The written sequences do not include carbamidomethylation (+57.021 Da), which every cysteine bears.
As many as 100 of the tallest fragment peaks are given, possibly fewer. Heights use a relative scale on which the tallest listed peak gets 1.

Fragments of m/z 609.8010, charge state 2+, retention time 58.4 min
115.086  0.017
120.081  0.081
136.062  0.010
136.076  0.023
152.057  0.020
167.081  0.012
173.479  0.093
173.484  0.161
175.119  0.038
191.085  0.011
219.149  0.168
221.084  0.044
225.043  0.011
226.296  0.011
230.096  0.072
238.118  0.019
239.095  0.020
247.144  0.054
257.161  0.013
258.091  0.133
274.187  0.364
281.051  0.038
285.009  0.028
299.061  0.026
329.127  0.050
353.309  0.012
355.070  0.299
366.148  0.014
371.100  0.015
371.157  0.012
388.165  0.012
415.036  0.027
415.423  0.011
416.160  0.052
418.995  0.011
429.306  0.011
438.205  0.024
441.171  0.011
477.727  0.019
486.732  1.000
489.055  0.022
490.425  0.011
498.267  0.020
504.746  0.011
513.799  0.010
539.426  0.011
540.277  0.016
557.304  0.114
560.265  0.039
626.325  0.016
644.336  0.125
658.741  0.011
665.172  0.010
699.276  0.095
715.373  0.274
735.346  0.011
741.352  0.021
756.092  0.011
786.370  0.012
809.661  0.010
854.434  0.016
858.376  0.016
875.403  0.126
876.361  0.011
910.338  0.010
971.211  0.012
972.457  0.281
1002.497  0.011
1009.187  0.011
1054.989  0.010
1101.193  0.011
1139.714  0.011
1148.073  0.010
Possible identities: {"VFPCASPADVR": 0.99}
Elemental formula: C53H83N15O16S | Theoretical neutral mass: 1217.5863 Da | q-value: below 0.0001 | Neutral mass: 1217.587 Da | Order not fixed by the main ion series: P7-D9
Matched peaks: 486.732 y9++, 274.187 y2+, 972.457 y9+, 715.373 y7+, 219.149 a2+, 258.091 internal-PC, 875.403 y8+, 644.336 y6+, 557.304 y5+, 120.081 imm(F), 230.096 internal-PC-CO, 247.144 b2+, 416.160 internal-PCAS, 329.127 internal-PCA, 560.265 y10++, 175.119 y1+, 438.205 y8++, 477.727 y9-H2O++, 626.325 y6-H2O+, 858.376 y8-NH3+, 540.277 y5-NH3+, 257.161 y2-NH3+, 371.157 internal-SPAD

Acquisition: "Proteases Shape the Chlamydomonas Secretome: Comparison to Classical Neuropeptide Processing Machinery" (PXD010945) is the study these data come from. The sample under study is from Chlamydomonas reinhardtii. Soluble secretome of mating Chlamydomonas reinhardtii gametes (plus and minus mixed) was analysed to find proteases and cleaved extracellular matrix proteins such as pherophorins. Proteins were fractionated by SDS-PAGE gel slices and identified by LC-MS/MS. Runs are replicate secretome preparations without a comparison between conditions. The sample: material: soluble secretome of mating gametes; extract: SDS-PAGE gel slice, tryptic digest. The enzyme used for digestion was trypsin. MS/MS on Orbitrap Fusion, fragmentation by HCD.